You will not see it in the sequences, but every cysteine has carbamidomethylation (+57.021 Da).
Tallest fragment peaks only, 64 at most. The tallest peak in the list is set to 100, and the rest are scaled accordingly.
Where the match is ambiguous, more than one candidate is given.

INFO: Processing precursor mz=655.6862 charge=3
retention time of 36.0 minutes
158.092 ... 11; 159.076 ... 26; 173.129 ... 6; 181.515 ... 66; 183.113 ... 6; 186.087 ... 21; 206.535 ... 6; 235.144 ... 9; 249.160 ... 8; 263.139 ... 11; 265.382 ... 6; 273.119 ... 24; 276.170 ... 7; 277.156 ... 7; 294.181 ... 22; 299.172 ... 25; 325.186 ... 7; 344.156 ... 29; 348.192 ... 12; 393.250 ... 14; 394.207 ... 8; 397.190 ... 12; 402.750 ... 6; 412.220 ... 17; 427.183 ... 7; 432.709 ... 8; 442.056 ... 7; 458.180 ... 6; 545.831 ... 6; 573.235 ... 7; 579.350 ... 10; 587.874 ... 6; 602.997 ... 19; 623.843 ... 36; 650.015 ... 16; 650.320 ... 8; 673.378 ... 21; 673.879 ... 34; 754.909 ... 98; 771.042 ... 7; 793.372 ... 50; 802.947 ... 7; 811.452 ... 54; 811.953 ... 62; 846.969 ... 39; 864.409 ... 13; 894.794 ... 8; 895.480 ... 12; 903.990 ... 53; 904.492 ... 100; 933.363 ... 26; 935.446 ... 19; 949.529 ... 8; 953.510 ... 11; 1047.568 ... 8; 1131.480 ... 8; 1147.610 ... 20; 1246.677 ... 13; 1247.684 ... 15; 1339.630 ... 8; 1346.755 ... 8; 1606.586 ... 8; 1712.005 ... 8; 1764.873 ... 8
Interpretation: SANALYVVTSDKHSVVFK
Confidence: almost certain
Runners-up: -
Modified residues: none; Formula: C89H141N23O27; Error: +0.0 ppm; Explained intensity: 67%; Bond coverage: 10 of 17; From protein: EF-hand domain-containing protein (CHLRE_16g652400v5, A0A2K3CSY2); Residues: 1036-1053; Species: Chlamydomonas reinhardtii; Precursor neutral mass: 1964.037 Da; Order not shown by the fragments: S1-A2, T9-H13, S14-V15, F17-K18
Annotation:
y2: 294.181
y3: 393.250
y5: 579.350
y10: 1147.610
y11: 1246.677
y11 2+: 623.843
y12 2+: 673.378
y13 2+: 754.909
y14 2+: 811.452
y15 2+: 846.969
y16 2+: 903.990
y16 3+: 602.997
b2: 159.076
b3: 273.119
b4: 344.156
y2-H2O: 276.170
y2-NH3: 277.156
y16-NH3 2+: 895.480
precursor-NH3 3+: 650.015
internal AN-CO: 158.092
internal AN: 186.087
internal YV-CO: 235.144
internal YV: 263.139
internal NAL: 299.172
internal ALY: 348.192
y12 2+ 13C: 673.879
y14 2+ 13C: 811.953
y16 2+ 13C: 904.492
y11 13C: 1247.684

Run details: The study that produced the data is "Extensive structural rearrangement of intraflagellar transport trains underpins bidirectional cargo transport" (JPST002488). The biological material was derived from Chlamydomonas reinhardtii. The sample: strain: CC-4422 (dhc1b-3, mt+); genotype: dhc1b-3 temperature-sensitive dynein-2 heavy chain mutant; material: cilia; treatment: 34 °C for 10 hours, in situ DSSO cross-linking; medium: Tris-acetate-phosphate (TAP); extract: DSSO cross-linked peptides, size exclusion chromatography fraction; fraction: SEC C4. Peptides were produced with trypsin as the protease. Source instrument: Orbitrap Eclipse.